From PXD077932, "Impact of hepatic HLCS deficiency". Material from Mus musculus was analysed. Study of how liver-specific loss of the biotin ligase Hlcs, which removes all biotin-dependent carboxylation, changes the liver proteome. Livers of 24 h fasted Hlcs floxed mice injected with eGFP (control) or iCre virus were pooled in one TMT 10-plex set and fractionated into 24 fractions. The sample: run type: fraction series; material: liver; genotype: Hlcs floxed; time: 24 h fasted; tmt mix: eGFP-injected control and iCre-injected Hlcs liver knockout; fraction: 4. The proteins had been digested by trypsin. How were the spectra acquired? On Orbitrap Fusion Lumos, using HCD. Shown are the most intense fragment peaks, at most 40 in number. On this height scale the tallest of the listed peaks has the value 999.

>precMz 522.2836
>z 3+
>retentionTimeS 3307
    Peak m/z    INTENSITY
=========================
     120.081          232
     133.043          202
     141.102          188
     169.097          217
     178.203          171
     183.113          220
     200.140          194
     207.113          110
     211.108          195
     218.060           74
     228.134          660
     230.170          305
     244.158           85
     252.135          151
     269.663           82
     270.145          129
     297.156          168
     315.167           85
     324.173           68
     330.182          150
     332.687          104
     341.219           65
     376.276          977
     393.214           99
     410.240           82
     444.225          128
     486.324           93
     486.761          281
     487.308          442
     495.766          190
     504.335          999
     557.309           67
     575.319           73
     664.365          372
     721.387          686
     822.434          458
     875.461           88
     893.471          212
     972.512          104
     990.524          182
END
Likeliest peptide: LNISFPATGC[+57.0215]QK[+229.1629]
Certainty: 99%
Also possible: none
Calculated mass: 1563.8282 Da
Error: +0.5 ppm
Explained intensity: 90%
Backbone bonds with an ion: 9 of 11
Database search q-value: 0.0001
Observed mass: 1563.829 Da
Stretches of unproven order: L1-N2, S4-F5
Fragment ions: immonium F at 120.081, immonium C(cam) at 133.043, int PA-CO at 141.102, int PA at 169.097, a2 at 200.140, b2-NH3 at 211.108, int GC[+57.0215] at 218.060, b2 at 228.134, tag ion at 230.170, y2-NH3++ at 244.158, int PAT-H2O at 252.135, int PAT at 270.145, int NIS-H2O at 297.156, int NIS at 315.167, y3-NH3++ at 324.173, y3++ at 332.687, b3 at 341.219, y1 at 376.276, b4-H2O at 410.240, y2-H2O at 486.324, y7-H2O++ at 486.761, y2-NH3 at 487.308, y7++ at 495.766, y2 at 504.335, b5-H2O at 557.309, b5 at 575.319, y3 at 664.365, y4 at 721.387, y5 at 822.434, y6-H2O at 875.461, y6 at 893.471, y7-H2O at 972.512, y7 at 990.524